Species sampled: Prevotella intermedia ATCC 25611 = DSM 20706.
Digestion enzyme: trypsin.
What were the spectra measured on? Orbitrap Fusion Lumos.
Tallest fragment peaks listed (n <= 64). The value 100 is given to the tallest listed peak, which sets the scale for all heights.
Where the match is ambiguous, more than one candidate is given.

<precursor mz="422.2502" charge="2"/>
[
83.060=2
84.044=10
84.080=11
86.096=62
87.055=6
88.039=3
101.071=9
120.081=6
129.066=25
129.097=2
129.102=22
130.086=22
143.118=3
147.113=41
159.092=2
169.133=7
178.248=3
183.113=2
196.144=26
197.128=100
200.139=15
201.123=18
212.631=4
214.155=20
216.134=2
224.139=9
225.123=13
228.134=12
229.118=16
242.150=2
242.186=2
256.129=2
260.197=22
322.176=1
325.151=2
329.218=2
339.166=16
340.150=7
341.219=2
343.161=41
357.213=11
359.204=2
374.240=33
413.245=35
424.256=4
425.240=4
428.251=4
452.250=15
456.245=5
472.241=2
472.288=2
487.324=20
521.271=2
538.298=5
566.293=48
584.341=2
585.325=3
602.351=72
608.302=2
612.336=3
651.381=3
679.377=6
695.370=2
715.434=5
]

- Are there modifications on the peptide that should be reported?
  The answer is no.

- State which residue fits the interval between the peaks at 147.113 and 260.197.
  The interval measures 113.084 and matches leucine or isoleucine (L/I), residue mass 113.084.

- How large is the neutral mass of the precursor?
  842.486 Da, obtained as 2 × (m/z − 1.00728).

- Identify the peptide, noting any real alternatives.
  QIDINIK
P(correct): 0.99

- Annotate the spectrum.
  - y1, 147.113
- y2, 260.197
- y3, 374.240
- y4, 487.324
- y5, 602.351
- y6, 715.434
- b2, 242.150
- y1-H2O, 129.102
- y1-NH3, 130.086
- y2-H2O, 242.186
- y3-NH3, 357.213
- y5-H2O, 584.341
- y5-NH3, 585.325
- b2-H2O, 224.139
- b2-NH3, 225.123
- b3-H2O, 339.166
- b3-NH3, 340.150
- b4-H2O, 452.250
- b5-H2O, 566.293
- b6-H2O, 679.377
- a1, 101.071
- a2, 214.155
- precursor-H2O(2+), 413.245
- IN-CO internal, 200.139
- ID-CO internal, 201.123
- IN internal, 228.134
- ID internal, 229.118
- INI internal, 341.219
- DIN internal, 343.161
- IDIN internal, 456.245
- Imm-Q-NH3, 84.044
- Imm-K-NH3, 84.080
- Imm-L/I, 86.096
- Imm-N, 87.055
- Imm-D, 88.039

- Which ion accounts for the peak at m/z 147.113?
  m/z 147.113 is assigned as y1, that is, the last residue (K), charge 1+.

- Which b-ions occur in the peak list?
  b2.